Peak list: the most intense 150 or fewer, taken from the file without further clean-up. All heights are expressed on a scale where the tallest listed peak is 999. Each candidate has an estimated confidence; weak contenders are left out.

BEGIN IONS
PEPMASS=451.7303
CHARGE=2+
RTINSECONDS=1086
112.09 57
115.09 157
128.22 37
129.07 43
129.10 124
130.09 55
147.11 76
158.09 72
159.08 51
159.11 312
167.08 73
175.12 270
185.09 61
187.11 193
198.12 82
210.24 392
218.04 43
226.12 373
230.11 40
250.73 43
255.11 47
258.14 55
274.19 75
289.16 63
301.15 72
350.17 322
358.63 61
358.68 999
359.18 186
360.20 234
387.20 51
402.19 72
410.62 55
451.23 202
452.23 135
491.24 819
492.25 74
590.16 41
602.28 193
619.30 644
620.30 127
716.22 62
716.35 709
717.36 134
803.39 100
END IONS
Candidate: VSPQMANR
Certainty: 99%
Mods: none; Formula: C36H63N13O12S; Calculated monoisotopic mass: 901.4440 Da; Mass error: +2.3 ppm; Share of listed intensity explained: 76%; Cleavages seen: 7 of 7; Species: Homo sapiens; Order taken from the database: none
Peaks accounted for: 112.09 = imm R-NH3, 158.09 = y1-NH3, 159.11 = a2, 167.08 = internal-SP-H2O, 175.12 = y1, 185.09 = internal-SP, 187.11 = b2, 198.12 = internal-PQ-CO, 226.12 = internal-PQ, 289.16 = y2, 350.17 = y6-NH3^2+, 358.68 = y6^2+, 359.18 = y6^2+ 13C, 360.20 = y3, 402.19 = y7^2+, 491.24 = y4, 492.25 = y4 13C, 602.28 = y5-NH3, 619.30 = y5, 620.30 = y5 13C, 716.35 = y6, 717.36 = y6 13C, 803.39 = y7

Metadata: The sample under study is from Homo sapiens. Protein digestion was performed with trypsin. Run on LTQ Orbitrap, fragmented with HCD.